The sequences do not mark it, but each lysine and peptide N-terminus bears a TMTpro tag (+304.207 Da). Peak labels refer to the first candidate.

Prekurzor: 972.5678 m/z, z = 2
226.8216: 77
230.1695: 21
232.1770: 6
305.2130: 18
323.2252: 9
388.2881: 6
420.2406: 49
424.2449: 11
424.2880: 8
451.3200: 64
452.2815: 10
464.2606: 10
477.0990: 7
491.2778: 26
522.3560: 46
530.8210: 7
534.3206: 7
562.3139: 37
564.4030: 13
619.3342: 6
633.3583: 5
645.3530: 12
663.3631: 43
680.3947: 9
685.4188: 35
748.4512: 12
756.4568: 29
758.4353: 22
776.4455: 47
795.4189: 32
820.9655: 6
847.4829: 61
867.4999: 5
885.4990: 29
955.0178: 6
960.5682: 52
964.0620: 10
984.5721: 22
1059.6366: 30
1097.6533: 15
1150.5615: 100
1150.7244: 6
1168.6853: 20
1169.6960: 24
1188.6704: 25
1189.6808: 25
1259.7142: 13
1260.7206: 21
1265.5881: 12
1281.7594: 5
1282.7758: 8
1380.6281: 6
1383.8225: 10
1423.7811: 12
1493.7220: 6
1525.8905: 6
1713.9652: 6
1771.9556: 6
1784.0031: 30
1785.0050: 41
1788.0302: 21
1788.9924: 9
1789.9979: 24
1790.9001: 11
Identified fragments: 451.3200 [y1] | 522.3560 [y2] | 685.4188 [y3] | 756.4568 [y4] | 885.4990 [y5] | 984.5721 [y6] | 1097.6533 [y7] | 1168.6853 [y8] | 420.2406 [b1] | 491.2778 [b2] | 562.3139 [b3] | 663.3631 [b4] | 776.4455 [b5] | 847.4829 [b6] | 960.5682 [b7] | 1059.6366 [b8] | 1188.6704 [b9] | 1259.7142 [b10] | 645.3530 [b4-H2O] | 758.4353 [b5-H2O] | 534.3206 [a3] | 748.4512 [a5] | 964.0620 [p-NH3 2+] | 305.2130 [tag ion] | 1169.6960 [y8 M+1] | 1189.6808 [b9 M+1]
Sequences that fit:
1. DAATIALVEAYAK (prob. 99%)
PTMs: only the fixed ones
Chemical formula: C76[13C]14H148N16[15N]4O26
Bond coverage: 12 of 12
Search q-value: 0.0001
Source protein: Aconitate hydratase (acnA, Q6MIH9)
Location: 332-344
Protein's organism: Bdellovibrio bacteriovorus
Precursor neutral mass: 1943.121 Da
Stretches of unproven order: none

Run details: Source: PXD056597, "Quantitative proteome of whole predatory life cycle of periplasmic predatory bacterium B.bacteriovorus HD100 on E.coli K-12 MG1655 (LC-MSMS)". The sample analysed here came from Bdellovibrio bacteriovorus HD100. Digestion: trypsin. Run on Orbitrap Fusion Lumos.